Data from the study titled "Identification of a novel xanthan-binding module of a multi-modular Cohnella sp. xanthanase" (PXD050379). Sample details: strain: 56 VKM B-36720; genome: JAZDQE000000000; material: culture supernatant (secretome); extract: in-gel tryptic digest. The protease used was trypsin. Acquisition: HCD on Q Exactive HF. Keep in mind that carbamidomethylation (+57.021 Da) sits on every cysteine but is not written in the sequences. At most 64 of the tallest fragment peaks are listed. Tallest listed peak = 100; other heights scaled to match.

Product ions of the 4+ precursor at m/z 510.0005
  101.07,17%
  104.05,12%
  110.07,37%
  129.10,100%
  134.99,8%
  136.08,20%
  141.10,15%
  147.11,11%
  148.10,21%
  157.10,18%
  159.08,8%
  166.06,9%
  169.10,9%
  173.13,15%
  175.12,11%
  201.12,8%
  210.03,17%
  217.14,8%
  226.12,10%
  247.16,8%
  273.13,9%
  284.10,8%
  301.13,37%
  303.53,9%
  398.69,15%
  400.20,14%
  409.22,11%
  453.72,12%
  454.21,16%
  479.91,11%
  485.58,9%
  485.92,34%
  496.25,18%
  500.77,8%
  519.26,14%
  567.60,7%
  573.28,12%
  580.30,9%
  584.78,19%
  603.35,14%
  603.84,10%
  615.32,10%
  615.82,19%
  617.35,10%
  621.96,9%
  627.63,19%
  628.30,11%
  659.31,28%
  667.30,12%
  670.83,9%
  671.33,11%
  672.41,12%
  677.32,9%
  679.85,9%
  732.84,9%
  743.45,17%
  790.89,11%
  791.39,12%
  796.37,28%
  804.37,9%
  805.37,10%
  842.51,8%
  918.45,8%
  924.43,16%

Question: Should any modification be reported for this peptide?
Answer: Negative.

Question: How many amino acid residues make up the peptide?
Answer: Its length is 17 residues.

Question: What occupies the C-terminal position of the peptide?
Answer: R (arginine).

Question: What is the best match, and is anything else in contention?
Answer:
#1 GVYHVQNAMIQHYYTGR | 0.99

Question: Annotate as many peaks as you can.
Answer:
101.07,Q immonium
104.05,M immonium
110.07,H immonium
129.10,a2
136.08,Y immonium
157.10,b2
159.08,internal TG
175.12,y1
273.13,internal YH-28
301.13,internal YH
398.69,y6^2+
400.20,internal VYH
453.72,y7-18^2+
454.21,y7-17^2+
496.25,y4
519.26,y8^2+
573.28,y14^3+
584.78,y9^2+
627.63,y15^3+
659.31,y5
677.32,y11^2+
732.84,y12-17^2+
790.89,y13^2+
791.39,y13^2+ isotope
796.37,y6
924.43,y7

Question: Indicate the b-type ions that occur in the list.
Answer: b2.

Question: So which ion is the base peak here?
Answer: Peak at m/z 129.10, assigned a2: the first 2 residues (GV), charge 1+, minus CO.